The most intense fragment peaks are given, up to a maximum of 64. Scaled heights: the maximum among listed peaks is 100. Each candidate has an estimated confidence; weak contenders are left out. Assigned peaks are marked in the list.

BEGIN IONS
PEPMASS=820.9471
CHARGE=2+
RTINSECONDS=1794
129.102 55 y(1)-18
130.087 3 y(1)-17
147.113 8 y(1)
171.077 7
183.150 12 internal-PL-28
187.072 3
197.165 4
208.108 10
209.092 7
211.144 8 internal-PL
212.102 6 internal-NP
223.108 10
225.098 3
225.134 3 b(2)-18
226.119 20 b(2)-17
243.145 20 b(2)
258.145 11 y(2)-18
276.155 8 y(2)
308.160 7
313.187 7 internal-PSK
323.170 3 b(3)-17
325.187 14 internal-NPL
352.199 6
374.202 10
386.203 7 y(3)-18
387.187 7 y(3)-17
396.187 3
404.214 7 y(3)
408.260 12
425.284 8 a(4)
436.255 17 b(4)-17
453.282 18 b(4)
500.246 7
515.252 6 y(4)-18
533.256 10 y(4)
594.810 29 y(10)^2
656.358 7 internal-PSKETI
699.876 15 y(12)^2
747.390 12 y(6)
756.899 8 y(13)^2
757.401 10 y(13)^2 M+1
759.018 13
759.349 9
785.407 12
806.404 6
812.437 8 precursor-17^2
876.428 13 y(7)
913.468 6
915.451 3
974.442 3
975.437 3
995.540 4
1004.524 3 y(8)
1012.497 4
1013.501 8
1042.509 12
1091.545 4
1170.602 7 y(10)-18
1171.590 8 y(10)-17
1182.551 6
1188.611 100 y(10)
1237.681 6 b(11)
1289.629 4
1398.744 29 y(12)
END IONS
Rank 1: KNPLPSKETIEQEK (very high, 99%)
Chemical formula: C71H121N19O25 | Theoretical neutral mass: 1639.8781 Da | Explained intensity: 73% | Measured neutral mass: 1639.880 Da | Order not fixed by the main ion series: P3-L4, P5-S6, T9-I10

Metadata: The biological source of the sample is Homo sapiens. The sample: material: colon mucosa biopsy; clinical group: rheumatoid arthritis, gastrointestinal healthy; method: label-free LC-MS/MS, Q Exactive Plus, positive DDA. Tandem mass spectra were obtained by HCD.